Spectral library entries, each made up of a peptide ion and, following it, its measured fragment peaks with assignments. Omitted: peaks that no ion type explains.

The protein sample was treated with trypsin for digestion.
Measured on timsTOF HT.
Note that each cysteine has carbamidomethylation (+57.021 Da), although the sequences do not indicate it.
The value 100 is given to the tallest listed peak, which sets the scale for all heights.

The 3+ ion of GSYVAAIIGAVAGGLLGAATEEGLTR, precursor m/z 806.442
290.113: 5 b3-H2O
308.125: 7 b3
379.199: 5 a4
389.252: 4 y3
407.194: 13 b4
446.273: 13 y4
450.235: 4 a5
478.230: 13 b5
531.258: 7 b6-H2O
549.269: 27 b6
559.298: 12 y11++
575.316: 16 y5
634.356: 7 a7
644.344: 7 y13++
662.352: 51 b7
704.360: 22 y6
775.437: 40 b8
832.456: 11 b9
858.433: 4 y8-H2O
876.444: 46 y8
903.495: 13 b10
947.480: 25 y9
986.490: 7 y10-H2O
1002.562: 11 b11
1004.503: 100 y10
1073.601: 9 b12
1117.588: 9 y11
1187.643: 15 b14
1300.729: 15 b15
1344.715: 8 y14
1413.811: 7 b16
1415.757: 10 y15
1470.835: 9 b17
1514.826: 11 y16
1541.869: 6 b18
1585.861: 9 y17
1624.872: 12 y18-H2O
1642.880: 36 y18
1737.955: 9 y19-H2O
1851.040: 6 y20-H2O
1869.052: 16 y20
1922.077: 5 y21-H2O
1940.086: 10 y21
1993.118: 6 y22-H2O
2011.124: 9 y22
2273.242: 5 y24
Probability correct: 99%

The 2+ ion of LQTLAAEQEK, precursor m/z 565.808
242.151: 8 b2
325.188: 4 b3-H2O
343.197: 9 b3
386.202: 4 y3-H2O
387.185: 6 y3-NH3
404.219: 5 y3
436.236: 3 y8-H2O++
500.260: 16 y9-H2O++
509.267: 4 y9++
533.261: 5 y4
556.809: 6 precursor-H2O++
557.290: 5 precursor-NH3++
587.277: 4 y5-NH3
604.290: 27 y5
675.332: 49 y6
788.416: 29 y7
871.449: 9 y8-H2O
889.464: 100 y8
1000.493: 7 y9-NH3
Probability correct: 99%

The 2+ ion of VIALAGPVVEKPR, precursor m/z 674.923
284.198: 23 b3
298.215: 2 internal IAL
353.220: 3 internal GPVV
369.252: 5 internal IALA
397.279: 8 b4
400.268: 6 y3
468.316: 13 b5
525.340: 3 b6
529.305: 9 y4
533.328: 16 y10++
553.333: 4 internal PVVEK
628.376: 7 y5
665.908: 4 precursor-H2O++
727.438: 4 y6
824.498: 63 y7
863.499: 4 y8-H2O
881.522: 100 y8
952.560: 90 y9
1065.638: 13 y10
1136.682: 59 y11
1249.762: 12 y12
1348.836: 56 precursor
Probability correct: 99%

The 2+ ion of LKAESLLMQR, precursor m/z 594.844
313.220: 5 b3
321.698: 5 b6++
442.264: 7 b4
538.302: 38 y9++
547.304: 16 y4
585.839: 6 precursor-H2O++
586.326: 4 precursor-NH3++
660.388: 10 y5
747.416: 18 y6
876.465: 19 y7
947.498: 63 y8
1057.589: 5 y9-H2O
1188.680: 100 precursor
Probability correct: 99%